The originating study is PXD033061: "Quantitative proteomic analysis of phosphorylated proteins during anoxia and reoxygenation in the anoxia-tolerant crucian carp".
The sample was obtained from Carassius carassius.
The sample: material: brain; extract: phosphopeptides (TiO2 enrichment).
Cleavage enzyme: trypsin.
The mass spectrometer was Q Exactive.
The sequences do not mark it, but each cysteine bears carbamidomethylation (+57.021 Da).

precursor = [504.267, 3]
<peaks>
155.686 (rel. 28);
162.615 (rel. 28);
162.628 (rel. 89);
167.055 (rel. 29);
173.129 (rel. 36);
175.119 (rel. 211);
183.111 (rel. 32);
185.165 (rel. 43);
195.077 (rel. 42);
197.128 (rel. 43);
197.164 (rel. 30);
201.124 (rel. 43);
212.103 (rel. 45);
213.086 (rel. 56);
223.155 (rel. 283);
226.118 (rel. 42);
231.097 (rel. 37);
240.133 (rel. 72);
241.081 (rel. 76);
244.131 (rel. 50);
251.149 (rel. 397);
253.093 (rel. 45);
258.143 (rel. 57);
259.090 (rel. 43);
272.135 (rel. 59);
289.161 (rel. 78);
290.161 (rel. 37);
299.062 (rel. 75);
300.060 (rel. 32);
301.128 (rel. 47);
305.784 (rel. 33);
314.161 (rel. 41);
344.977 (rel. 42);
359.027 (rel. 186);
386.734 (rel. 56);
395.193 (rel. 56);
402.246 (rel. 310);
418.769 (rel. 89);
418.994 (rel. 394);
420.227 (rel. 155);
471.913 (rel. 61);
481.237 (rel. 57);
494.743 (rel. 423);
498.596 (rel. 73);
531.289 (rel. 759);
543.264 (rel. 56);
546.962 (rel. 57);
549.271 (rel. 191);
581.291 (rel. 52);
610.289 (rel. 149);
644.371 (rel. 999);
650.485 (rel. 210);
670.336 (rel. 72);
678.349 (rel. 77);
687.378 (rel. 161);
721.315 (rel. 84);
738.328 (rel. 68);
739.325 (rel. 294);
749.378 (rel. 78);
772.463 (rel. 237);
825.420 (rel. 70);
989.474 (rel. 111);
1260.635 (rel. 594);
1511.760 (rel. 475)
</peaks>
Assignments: 175.119 = y1 +R | 289.161 = y2 +N | 402.246 = y3 +I | 531.289 = y4 +E | 644.371 = y5 +L | 772.463 = y6 +K | 386.734 = y6^2+ | 1260.635 = y10 | 687.378 = y11^2+ +L | 251.149 = b2 +HL | 481.237 = b4 +TE | 610.289 = b5 +E | 739.325 = b6 +E | 272.135 = y2-NH3 | 678.349 = y11-H2O^2+ | 721.315 = b6-H2O | 223.155 = a2 | 498.596 = parent-NH3^3+ | 213.086 = internal TE-H2O | 231.097 = internal TE | 240.133 = internal EK-H2O | 241.081 = internal EE-H2O | 258.143 = internal EK | 259.090 = internal EE
Match: HLTEEEKLEINR (secure)
PTMs: none | Cleavages seen: 10 of 11 | Observed mass: 1509.779 Da | Residues the ladder does not order: T3-E4